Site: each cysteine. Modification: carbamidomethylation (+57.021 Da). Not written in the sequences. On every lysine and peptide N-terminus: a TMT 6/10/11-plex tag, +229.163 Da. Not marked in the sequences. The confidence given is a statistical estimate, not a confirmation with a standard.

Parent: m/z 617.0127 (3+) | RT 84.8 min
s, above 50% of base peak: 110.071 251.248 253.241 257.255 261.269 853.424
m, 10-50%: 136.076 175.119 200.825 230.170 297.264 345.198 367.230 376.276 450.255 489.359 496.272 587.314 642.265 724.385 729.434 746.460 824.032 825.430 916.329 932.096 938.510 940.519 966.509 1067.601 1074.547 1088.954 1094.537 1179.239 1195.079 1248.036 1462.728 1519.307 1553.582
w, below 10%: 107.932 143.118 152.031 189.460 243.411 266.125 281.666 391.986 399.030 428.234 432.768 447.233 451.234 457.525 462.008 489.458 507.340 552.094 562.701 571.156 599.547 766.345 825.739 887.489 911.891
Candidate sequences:
1) HEIDELHQEIK: 99%
Calculated monoisotopic mass: 1848.0147 Da
Mass error: +0.8 ppm
Explained intensity: 38%
Observed mass: 1848.016 Da
Assigned peaks:
- b5+, 853.424
- immonium H, 110.071
- whole tag, 230.170
- b4+, 724.385
- y4+, 746.460
- a5+, 825.430
- b6+, 966.509
- b2+, 496.272
- y1+, 376.276
- b1+, 367.230
- y4-NH3+, 729.434
- y2+, 489.359
- a6+, 938.510

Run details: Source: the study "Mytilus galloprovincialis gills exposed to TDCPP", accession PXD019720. The sample material stems from Mytilus galloprovincialis. Sample conditions: run type: fraction series; material: gills; mixed conditions: control, solvent control (acetone) and TDCPP 10 µg/L at 7 and 28 days; extract: high pH reversed-phase peptide fraction; fraction: fraction 2. Digestion of the proteins employed trypsin. Mass spectrometer: LTQ Orbitrap Elite.